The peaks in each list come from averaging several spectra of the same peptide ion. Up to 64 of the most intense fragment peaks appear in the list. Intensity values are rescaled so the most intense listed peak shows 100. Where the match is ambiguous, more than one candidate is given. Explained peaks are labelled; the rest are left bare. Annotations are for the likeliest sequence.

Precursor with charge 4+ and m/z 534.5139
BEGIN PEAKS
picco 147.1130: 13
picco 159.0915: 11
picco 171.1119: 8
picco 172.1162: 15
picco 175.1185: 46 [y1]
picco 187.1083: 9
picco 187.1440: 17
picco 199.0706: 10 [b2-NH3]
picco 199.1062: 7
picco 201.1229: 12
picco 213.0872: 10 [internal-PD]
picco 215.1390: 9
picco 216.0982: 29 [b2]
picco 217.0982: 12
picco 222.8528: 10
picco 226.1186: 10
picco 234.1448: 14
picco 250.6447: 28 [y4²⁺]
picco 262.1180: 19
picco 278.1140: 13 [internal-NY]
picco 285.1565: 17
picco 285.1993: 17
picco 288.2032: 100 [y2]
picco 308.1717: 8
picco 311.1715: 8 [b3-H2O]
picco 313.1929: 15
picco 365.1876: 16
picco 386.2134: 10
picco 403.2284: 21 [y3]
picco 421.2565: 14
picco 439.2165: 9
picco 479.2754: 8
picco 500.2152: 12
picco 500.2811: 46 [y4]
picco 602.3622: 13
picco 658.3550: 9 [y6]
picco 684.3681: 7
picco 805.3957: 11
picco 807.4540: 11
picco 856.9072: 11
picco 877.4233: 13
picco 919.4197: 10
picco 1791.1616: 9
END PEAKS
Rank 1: TNLNYQQTHFVMSAPDIR - 90%
Modified residues: none
Theoretical neutral mass: 2134.0266 Da
Matched intensity: 46%
From protein: Probable GTP-binding protein EngB (engB, P0A6P7)
Protein positions: 2-19

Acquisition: The sample originates from Escherichia coli. Acquired with HCD fragmentation.